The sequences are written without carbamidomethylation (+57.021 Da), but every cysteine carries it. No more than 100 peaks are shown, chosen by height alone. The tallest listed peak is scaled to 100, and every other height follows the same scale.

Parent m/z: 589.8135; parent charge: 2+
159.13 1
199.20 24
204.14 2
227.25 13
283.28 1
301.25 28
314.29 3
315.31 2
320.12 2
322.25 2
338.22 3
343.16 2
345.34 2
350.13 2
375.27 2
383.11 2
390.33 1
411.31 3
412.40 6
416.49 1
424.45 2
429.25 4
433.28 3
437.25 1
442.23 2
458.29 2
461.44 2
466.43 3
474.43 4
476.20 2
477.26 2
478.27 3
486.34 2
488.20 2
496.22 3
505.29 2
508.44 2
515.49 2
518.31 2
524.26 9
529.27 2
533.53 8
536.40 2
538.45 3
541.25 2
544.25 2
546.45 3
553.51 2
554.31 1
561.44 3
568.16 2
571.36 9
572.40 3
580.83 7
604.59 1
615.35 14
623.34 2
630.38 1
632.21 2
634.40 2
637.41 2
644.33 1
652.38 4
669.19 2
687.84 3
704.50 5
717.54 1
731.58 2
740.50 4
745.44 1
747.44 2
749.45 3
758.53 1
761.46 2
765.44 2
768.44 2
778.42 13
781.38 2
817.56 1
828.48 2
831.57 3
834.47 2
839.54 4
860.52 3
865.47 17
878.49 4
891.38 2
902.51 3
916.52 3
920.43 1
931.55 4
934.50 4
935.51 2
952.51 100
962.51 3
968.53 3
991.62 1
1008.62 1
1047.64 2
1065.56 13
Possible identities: {"LLSSYWQPGK": "99%"}
PTMs: none
Intensity explained: 59%
Cleavages seen: 7 of 9
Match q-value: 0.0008
Observed mass: 1177.612 Da
Ions assigned:
y8: 952.51
y3: 301.25
a2: 199.20
y7: 865.47
y5: 615.35
y9: 1065.56
b2: 227.25
y6: 778.42
y9-H2O^2: 524.26
y9^2: 533.53
p-H2O^2: 580.83
y8-H2O: 934.50
b7: 878.49
y4: 429.25
y4-H2O: 411.31
b3: 314.29
y7^2: 433.28
b7-H2O: 860.52

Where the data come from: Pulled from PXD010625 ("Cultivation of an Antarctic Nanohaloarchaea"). Cleavage enzyme: trypsin. Data were collected on Orbitrap Fusion Lumos. Expect fragment mass errors of up to 0.5 m/z.